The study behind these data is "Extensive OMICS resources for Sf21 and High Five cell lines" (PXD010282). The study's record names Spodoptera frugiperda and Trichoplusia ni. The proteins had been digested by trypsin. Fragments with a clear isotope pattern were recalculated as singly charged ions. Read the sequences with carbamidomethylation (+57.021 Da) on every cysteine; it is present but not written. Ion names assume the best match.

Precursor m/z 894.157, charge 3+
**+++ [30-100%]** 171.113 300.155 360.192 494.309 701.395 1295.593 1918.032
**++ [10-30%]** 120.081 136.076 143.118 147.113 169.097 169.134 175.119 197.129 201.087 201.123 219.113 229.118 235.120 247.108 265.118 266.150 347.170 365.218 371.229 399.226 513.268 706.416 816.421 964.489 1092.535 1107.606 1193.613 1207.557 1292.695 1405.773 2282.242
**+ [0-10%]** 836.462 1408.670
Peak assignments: y1 +K at 147.113, y4 +PHI at 494.309, y7 +NEV at 836.462, y10 +EEV at 1193.613, y11 +V at 1292.695, y12 +I at 1405.773, y17 at 1918.032, y21 at 2282.242, b2 +VA at 171.113, b3 +E at 300.155, b4 +V at 399.226, a2 at 143.118, a4 at 371.229, int(PA) at 169.097, int(VP-CO) at 169.134, int(VP) at 197.129, int(AE) at 201.087, int(EV-CO) at 201.123, int(EV) at 229.118, int(PH) at 235.120, int(PAP) at 266.150, int(VPAP) at 365.218, int(PTSNI) at 513.268
Ranked matches: {"VAEVPAPVPTSNIIVEEVNEVPHIK": "90%"}
Elemental formula: C121H198N30O38
Backbone bonds with an ion: 10 of 24
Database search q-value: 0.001
Neutral mass: 2679.449 Da